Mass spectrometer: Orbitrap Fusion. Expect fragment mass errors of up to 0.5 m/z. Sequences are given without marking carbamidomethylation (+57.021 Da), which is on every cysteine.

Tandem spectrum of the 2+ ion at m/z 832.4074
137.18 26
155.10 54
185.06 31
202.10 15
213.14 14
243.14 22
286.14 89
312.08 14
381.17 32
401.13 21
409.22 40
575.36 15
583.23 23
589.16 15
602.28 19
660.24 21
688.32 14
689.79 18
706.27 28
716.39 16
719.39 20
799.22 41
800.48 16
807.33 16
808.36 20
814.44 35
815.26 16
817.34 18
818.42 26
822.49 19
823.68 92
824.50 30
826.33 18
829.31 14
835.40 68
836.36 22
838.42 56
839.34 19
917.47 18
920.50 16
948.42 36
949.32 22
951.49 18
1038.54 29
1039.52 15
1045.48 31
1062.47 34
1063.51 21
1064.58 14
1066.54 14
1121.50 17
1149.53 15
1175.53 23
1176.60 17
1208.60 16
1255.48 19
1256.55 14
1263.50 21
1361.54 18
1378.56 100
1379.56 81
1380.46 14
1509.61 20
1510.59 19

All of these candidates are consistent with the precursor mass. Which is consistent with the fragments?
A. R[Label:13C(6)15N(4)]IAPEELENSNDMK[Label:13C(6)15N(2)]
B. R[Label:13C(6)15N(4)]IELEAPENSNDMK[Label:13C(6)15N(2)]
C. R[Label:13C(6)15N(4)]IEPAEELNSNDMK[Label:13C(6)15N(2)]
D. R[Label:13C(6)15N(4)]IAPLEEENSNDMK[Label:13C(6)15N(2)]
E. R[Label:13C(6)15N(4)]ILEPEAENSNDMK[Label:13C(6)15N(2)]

C, sequence R[Label:13C(6)15N(4)]IEPAEELNSNDMK[Label:13C(6)15N(2)]. b and y ions matched in the spectrum: 14 for A, 15 for B, 18 for C, 13 for D and 14 for E.

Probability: 99%
What each peak is: 155.10 is y1, 286.14 is y2, 381.17 is a3, 401.13 is y3, 409.22 is b3, 575.36 is b10++, 602.28 is y5, 688.32 is b6-H2O, 689.79 is b12++, 706.27 is b6, 716.39 is y6, 807.33 is a7, 817.34 is b7-H2O, 818.42 is b7-NH3, 823.68 is prec-H2O++, 829.31 is y7, 835.40 is b7, 836.36 is b7 13C, 920.50 is a8, 948.42 is b8, 949.32 is b8 13C, 1045.48 is b9-NH3, 1062.47 is b9, 1063.51 is b9 13C, 1121.50 is a10, 1149.53 is b10, 1255.48 is y11, 1256.55 is y11 13C, 1263.50 is b11, 1361.54 is b12-NH3, 1378.56 is b12, 1379.56 is b12 13C, 1509.61 is b13, 1510.59 is b13 13C